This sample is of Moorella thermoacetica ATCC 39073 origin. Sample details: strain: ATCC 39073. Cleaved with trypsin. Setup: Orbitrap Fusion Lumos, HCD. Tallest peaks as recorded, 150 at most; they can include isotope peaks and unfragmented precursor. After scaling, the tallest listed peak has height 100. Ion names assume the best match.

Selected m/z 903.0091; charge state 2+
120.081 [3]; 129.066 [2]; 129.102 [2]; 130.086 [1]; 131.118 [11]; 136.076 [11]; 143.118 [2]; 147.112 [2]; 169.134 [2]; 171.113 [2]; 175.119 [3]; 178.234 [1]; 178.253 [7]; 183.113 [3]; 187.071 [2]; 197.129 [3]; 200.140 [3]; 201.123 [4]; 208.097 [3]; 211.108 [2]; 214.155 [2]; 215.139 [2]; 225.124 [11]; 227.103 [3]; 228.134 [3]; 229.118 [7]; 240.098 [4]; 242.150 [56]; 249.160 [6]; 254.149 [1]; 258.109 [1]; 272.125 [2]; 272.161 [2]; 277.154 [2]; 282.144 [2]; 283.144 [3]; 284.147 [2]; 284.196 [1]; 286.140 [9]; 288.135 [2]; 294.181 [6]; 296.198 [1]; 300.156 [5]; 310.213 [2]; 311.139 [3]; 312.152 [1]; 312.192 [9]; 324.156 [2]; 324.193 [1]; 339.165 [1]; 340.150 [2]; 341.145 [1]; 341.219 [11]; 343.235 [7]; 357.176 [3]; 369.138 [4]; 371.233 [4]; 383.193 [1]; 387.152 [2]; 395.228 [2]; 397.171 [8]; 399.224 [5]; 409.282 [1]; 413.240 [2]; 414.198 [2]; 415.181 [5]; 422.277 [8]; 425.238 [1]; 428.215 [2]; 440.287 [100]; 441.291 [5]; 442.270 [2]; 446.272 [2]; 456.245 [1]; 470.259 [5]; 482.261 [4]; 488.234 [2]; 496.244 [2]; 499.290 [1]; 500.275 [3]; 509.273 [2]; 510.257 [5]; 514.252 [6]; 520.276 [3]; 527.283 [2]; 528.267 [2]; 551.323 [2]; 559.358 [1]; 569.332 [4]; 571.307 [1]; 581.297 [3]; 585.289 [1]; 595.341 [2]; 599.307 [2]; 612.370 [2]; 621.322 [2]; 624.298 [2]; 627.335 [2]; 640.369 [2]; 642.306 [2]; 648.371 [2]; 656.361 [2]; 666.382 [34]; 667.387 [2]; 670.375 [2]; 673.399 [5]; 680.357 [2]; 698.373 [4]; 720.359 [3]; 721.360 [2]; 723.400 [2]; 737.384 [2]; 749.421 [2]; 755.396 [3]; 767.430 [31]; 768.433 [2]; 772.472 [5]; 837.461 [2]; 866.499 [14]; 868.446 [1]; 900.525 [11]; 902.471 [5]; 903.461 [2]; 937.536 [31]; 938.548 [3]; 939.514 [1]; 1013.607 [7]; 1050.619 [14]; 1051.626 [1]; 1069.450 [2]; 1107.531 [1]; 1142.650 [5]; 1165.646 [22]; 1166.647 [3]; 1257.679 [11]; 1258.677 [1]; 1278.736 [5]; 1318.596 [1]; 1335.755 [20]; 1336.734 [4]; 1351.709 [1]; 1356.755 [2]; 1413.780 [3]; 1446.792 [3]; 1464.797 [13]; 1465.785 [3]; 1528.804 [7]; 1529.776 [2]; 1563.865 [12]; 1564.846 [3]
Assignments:
| m/z | ion |
|---|---|
| 147.112 | y1 +K |
| 343.235 | y3 +PV |
| 440.287 | y4 +P |
| 569.332 | y5 +E |
| 666.382 | y6 +P |
| 767.430 | y7 +T |
| 866.499 | y8 +V |
| 937.536 | y9 +A |
| 1050.619 | y10 +I |
| 1165.646 | y11 +D |
| 1278.736 | y12 +L |
| 1335.755 | y13 +G |
| 1464.797 | y14 +E |
| 1563.865 | y15 +V |
| 242.150 | b2 +LQ |
| 341.219 | b3 +V |
| 470.259 | b4 +E |
| 527.283 | b5 +G |
| 640.369 | b6 +L |
| 755.396 | b7 +D |
| 939.514 | b9 +IA |
| 129.102 | y1-H2O |
| 130.086 | y1-NH3 |
| 422.277 | y4-H2O |
| 551.323 | y5-H2O |
| 648.371 | y6-H2O |
| 749.421 | y7-H2O |
| 425.238 | y8-NH3^2 |
| 1446.792 | y14-H2O |
| 837.461 | y16-H2O^2 |
| 225.124 | b2-NH3 |
| 324.193 | b3-NH3 |
| 509.273 | b5-H2O |
| 510.257 | b5-NH3 |
| 737.384 | b7-H2O |
| 214.155 | a2 |
| 442.270 | a4 |
| 499.290 | a5 |
| 612.370 | a6 |
| 143.118 | internal-GL-CO |
| 169.134 | internal-PV-CO |
| 171.113 | internal-GL |
| 183.113 | internal-VT-H2O |
| 187.071 | internal-EG |
| 197.129 | internal-PV |
| 200.140 | internal-QV-CO |
| 201.123 | internal-VT |
| 211.108 | internal-VE-H2O |
| 227.103 | internal-PE |
| 228.134 | internal-QV |
| 229.118 | internal-VE |
| 254.149 | internal-AVT-H2O |
| 272.161 | internal-AVT |
| 282.144 | internal-EGL-H2O |
| 284.196 | internal-IAV |
| 286.140 | internal-VEG |
| 294.181 | internal-PPV |
| 300.156 | internal-EGL |
| 324.156 | internal-PEP |
| 339.165 | internal-QVE-H2O |
| 357.176 | internal-QVE |
| 399.224 | internal-VEGL |
| 413.240 | internal-LDIA |
| 414.198 | internal-QVEG |
| 415.181 | internal-EGLD |
| 520.276 | internal-PEPPV |
| 441.291 | y4 isotope |
| 667.387 | y6 isotope |
| 768.433 | y7 isotope |
| 938.548 | y9 isotope |
| 1051.626 | y10 isotope |
| 1166.647 | y11 isotope |
Rank 1: LQVEGLDIAVTPEPPVK (prob. 99%)
Modifications: none; Elemental formula: C82H137N19O26; Precursor mass error: +3.0 ppm; Matched intensity: 69%; Bonds covered: 14 of 16; Observed mass: 1804.004 Da; Residues the ladder does not order: L1-Q2, P15-V16